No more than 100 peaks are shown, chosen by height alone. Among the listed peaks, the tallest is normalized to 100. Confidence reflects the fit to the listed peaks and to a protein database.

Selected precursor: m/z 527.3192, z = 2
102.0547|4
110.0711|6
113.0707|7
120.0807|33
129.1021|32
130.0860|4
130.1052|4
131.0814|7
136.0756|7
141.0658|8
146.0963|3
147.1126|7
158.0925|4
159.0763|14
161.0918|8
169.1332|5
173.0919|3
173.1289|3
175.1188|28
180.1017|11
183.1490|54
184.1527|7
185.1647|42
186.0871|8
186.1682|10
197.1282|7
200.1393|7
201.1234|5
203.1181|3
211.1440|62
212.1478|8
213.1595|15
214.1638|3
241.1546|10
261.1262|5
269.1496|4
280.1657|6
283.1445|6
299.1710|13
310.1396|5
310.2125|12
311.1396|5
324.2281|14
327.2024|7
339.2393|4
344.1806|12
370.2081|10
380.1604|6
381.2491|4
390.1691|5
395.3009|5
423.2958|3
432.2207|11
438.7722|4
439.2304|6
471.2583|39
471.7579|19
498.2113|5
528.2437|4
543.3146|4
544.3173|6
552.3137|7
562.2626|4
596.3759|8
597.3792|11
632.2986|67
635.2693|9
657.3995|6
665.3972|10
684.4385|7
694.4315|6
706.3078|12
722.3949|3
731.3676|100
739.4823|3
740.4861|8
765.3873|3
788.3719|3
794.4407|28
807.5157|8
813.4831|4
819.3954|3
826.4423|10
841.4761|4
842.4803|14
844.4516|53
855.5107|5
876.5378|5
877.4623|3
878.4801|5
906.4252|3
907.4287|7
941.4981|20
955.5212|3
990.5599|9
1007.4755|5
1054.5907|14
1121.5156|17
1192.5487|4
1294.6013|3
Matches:
#1 VINALAKPID (speculative)
Neutral mass: 1052.624 Da
Fragment annotation: 185.1647 a2, 186.1682 a2+i, 213.1595 b2, 214.1638 b2+i, 327.2024 b3, 344.1806 y3, 543.3146 y5, 807.5157 b8, 841.4761 y8

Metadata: Biological source: Nicotiana benthamiana. Sample conditions: material: leaf nuclear fractions and isolated Cajal bodies; extract: fluorescence-activated sorted nuclei and particles, crosslink reversed; method: label-free, Orbitrap Exploris 480, top20 HCD; pooled peak list. Proteins were proteolysed with trypsin. These are deconvoluted peaks, so an ion of higher charge, the precursor included, can appear at its 1+ m/z.